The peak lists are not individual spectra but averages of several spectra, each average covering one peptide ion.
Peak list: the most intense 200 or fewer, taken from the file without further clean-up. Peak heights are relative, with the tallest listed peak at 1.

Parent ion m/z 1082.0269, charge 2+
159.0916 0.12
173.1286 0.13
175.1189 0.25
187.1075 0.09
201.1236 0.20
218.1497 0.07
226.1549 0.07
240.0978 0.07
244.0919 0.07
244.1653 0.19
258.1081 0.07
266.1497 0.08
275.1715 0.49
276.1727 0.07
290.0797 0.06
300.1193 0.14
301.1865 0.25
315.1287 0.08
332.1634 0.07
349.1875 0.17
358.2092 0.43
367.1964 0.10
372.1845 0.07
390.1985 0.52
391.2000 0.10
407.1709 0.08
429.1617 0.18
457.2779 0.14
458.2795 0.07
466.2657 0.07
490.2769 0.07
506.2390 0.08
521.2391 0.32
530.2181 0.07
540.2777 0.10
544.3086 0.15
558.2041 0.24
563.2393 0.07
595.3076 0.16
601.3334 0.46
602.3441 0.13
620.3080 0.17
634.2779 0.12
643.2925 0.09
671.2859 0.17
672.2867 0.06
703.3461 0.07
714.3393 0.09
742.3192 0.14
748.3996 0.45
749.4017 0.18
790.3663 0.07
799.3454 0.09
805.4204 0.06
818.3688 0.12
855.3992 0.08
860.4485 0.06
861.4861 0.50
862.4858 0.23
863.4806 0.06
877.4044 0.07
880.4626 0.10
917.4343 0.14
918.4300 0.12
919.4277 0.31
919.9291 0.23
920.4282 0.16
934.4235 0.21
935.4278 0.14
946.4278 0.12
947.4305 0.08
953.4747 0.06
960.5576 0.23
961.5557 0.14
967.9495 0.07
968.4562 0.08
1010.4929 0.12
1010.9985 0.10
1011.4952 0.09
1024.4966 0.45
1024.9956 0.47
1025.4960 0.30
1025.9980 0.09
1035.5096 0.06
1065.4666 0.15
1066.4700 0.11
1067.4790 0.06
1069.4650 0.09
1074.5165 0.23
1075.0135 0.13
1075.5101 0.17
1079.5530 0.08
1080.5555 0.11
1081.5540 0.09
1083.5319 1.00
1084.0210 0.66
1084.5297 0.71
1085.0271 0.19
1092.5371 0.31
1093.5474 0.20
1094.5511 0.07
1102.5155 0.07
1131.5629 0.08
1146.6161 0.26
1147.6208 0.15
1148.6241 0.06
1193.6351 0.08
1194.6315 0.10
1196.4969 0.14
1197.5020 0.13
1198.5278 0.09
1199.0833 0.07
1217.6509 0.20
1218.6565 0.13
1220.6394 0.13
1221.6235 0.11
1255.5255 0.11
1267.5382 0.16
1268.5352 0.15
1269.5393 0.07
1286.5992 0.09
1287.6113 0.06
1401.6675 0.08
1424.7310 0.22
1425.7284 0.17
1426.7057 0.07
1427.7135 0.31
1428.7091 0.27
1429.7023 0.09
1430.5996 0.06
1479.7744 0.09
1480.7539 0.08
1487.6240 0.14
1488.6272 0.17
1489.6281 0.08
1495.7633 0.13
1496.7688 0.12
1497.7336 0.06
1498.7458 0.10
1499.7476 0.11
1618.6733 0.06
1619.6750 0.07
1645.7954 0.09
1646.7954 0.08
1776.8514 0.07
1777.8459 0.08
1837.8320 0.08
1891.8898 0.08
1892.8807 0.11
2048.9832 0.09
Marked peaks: 877.40 -> y8+; 595.31 -> y12++; 540.28 -> b5+; 703.35 -> b6+ +Y; 818.37 -> b7+ +D; 917.43 -> b8+ +V; 1102.52 -> b11+ +GGA; 1401.67 -> b14+ +AID; 855.40 -> b17++ +NHG; 1837.83 -> b18+ +Q; 919.43 -> b18++; 967.95 -> b19++ +P; 1024.50 -> b20++ +L; 790.37 -> a7+; 1074.52 -> a11+; 918.43 -> b8+ isotope; 919.93 -> b18++ isotope; 920.43 -> b18++ 2nd isotope; 968.46 -> b19++ isotope; 1025.00 -> b20++ isotope; 1025.50 -> b20++ 2nd isotope; 1026.00 -> b20++ 3rd isotope; 1075.51 -> a11+ isotope
Shortlist:
- ITTSHYDVGGAAIDNHGQPLP, strong
Theoretical neutral mass: 2162.0392 Da
Bond coverage: 12 of 20
Protein: 3-isopropylmalate dehydrogenase (leuB, P30125)
Stretches of unproven order: I1-H5, G10-A11, A12-I13, N15-G17

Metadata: The specimen is from Escherichia coli. For these spectra the fragmentation method was HCD.